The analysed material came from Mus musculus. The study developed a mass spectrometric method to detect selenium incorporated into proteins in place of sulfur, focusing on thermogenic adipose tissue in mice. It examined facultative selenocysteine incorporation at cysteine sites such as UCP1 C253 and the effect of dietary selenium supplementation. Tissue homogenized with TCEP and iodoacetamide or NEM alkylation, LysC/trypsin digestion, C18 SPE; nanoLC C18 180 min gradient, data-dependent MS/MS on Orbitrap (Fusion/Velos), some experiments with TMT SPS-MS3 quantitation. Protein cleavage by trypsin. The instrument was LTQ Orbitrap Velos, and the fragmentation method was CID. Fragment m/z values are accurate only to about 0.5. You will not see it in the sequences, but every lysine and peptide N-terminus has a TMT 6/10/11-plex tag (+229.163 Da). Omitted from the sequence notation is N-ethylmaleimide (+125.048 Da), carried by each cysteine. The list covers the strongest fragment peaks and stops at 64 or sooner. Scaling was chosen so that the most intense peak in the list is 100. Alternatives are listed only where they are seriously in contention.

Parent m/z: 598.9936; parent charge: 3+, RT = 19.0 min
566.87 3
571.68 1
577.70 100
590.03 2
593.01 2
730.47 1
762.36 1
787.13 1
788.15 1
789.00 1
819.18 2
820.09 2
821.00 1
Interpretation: ETQSM(ox)AWSKPR, 0.60
Neutral mass: 1793.959 Da
Interpreted peaks: no ion series assigned